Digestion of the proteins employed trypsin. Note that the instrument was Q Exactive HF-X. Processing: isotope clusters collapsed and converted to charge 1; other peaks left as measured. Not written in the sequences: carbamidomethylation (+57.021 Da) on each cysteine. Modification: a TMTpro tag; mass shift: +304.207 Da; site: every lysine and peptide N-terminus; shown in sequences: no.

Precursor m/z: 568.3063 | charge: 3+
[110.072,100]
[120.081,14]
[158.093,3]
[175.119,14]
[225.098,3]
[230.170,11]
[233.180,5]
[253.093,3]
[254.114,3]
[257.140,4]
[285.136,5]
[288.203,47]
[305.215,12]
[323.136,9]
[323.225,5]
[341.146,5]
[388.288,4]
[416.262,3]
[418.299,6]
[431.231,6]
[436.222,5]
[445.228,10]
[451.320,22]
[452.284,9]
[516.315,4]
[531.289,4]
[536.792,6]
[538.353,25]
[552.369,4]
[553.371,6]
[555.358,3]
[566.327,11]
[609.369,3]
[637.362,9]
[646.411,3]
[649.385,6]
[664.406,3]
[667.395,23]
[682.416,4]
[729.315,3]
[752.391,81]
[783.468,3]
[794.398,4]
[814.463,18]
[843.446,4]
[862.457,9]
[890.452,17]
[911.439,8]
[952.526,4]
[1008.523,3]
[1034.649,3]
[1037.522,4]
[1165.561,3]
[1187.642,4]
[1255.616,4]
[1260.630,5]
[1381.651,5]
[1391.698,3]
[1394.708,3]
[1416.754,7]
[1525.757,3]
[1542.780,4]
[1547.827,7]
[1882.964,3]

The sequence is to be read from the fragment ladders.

A neutral mass of 1701.897 Da follows from the precursor at m/z 568.3063 with charge 3+.

y ladder, starting at 19.018 for water plus a proton, read from the C-terminus:
y1 451.320: +432.302 = K(+304.21)
y2 538.353: +87.033 = S
y3 667.395: +129.042 = E
y4 814.463: +147.068 = F
Final y -> MH+: 888.44 = unidentified residues

For the b series, read from the N-terminus and start from a proton (1.007):
b1 452.284: +451.277 = F with the terminal +304.21
b2 566.327: +114.043 = N
b3 637.362: +71.035 = A
b4 752.391: +115.029 = D
b? 1165.561: +413.170 = unidentified residues
Whole peptide (MH+, less water) minus the last b ion: 519.33 = a gap that could be K(+304.21) + S

Across the two ladders, b 752.391 to the complement of y 814.463: 137.06 = H

For the matched peptide, FNADHFESK, the calculated mass is 1701.897 Da.

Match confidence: 0.99
Peak annotations:
110.072: immonium H
752.391: b4
538.353: y2
667.395: y3
451.320: y1
814.463: y4
120.081: immonium F
305.215: intact tag
566.327: b2
445.228: b5^2
452.284: b1
637.362: b3
649.385: y3-H2O
285.136: internal-HF
436.222: b5-H2O^2
257.140: internal-HF-CO
1165.561: b7
225.098: internal-DH-CO
253.093: internal-DH
609.369: a3